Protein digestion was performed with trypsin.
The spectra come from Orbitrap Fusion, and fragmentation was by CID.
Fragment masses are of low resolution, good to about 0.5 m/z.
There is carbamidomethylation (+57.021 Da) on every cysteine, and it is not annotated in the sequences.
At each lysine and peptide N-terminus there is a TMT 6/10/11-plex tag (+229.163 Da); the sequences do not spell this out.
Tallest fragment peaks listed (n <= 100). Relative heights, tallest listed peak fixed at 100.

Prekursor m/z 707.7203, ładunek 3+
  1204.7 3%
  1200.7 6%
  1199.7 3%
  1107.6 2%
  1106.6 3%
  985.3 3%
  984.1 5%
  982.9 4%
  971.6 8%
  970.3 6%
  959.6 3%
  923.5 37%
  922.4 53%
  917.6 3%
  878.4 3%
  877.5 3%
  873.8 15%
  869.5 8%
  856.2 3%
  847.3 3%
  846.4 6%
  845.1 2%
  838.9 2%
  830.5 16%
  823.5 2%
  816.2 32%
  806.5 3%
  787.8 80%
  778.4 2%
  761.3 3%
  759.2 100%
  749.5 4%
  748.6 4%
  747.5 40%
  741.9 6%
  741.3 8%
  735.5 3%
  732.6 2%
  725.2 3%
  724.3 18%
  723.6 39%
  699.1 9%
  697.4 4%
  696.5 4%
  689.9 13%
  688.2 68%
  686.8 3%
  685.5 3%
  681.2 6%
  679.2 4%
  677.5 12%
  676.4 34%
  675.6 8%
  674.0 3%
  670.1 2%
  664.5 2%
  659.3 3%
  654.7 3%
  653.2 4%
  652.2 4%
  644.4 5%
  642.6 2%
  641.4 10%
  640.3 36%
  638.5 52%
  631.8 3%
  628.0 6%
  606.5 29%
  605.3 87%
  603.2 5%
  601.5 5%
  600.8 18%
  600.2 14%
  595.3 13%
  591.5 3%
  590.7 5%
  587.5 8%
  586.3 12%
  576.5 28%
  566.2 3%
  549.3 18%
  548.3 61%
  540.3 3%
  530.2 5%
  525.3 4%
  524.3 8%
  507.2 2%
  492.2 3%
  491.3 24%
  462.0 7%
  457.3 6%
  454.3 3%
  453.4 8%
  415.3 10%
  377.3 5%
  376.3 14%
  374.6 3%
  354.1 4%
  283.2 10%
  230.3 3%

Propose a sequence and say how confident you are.
GQPQPGQPGQAVAAGGDK, probability 99%

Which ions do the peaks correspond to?
376.3 y1, 377.3 y1+i, 415.3 b2, 491.3 y2, 492.2 y2+i, 548.3 y3, 549.3 y3+i, 600.8 y11^2, 605.3 y4, 638.5 b11^2, 640.3 b4, 641.4 b4+i, 676.4 y5, 677.5 y5+i, 688.2 b12^2, 723.6 b13^2, 747.5 y6, 748.6 y6+i, 759.2 b14^2, 787.8 b15^2, 816.2 b16^2, 846.4 y7, 847.3 y7+i, 873.8 b17^2, 917.6 y8, 922.4 b7, 923.5 b7+i, 1199.7 y11, 1204.7 b10

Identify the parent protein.
SET and MYND domain-containing protein (PAPYR_5895, A0ABQ8UGG0), residues 1774 to 1791.

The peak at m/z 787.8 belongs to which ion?
The signal at m/z 787.8 is annotated b15^2: the first 15 residues (GQPQPGQPGQAVAAG), charge 2+.

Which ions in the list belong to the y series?
y1, y2, y3, y4, y5, y6, y7, y8 and y11.